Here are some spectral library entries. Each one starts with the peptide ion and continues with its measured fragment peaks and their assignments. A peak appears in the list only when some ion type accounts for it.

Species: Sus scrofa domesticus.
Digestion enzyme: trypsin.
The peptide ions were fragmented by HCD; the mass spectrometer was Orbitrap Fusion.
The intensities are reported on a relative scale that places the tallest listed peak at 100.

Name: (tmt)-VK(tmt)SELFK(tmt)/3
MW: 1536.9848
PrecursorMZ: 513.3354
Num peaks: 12
120.081 11 immonium F
230.170 100 intact tag
301.243 9 a1
329.238 11 b1
376.275 26 y1
451.788 22 b4(2+)
523.343 18 y2
581.863 7 b6(2+)
605.381 10 y6(2+)
636.427 10 y3
852.501 10 y5
902.566 7 b4
Posterior probability: 0.99

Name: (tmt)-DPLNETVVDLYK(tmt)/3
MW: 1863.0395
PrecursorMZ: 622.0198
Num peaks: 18
102.055 10 immonium E
136.076 17 immonium Y
173.128 7 int(TV-CO)
201.123 10 int(TV)
230.170 55 intact tag
345.197 30 b1
376.276 100 y1
442.250 27 b2
539.339 68 y2
555.334 46 b3
652.423 29 y3
669.376 39 b4
767.449 36 y4
798.419 28 b5
866.518 22 y5
881.456 42 b6-H2O
899.467 25 b6
998.534 7 b7
Posterior probability: 0.99

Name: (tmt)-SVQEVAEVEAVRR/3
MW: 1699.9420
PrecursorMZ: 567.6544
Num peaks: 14
102.055 13 immonium E
158.092 14 y1-NH3
175.119 77 y1
230.170 100 intact tag
416.271 26 b2
465.261 13 y8(2+)
484.300 13 y4-NH3
544.330 23 b3
673.372 77 b4
772.431 24 b5
841.456 14 y7-NH3
843.473 20 b6
912.489 13 y8-NH3
972.518 12 b7
Posterior probability: 0.99

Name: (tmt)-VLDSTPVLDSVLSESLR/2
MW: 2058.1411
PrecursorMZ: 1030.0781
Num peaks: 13
175.119 25 y1
230.170 100 intact tag
301.244 24 a1
329.239 27 b1
375.235 8 y3
442.323 15 b2
557.349 34 b3
644.384 13 b4
717.433 8 a5
745.427 10 b5
890.493 27 y8
941.546 7 b7
1314.725 16 y12
Posterior probability: 0.99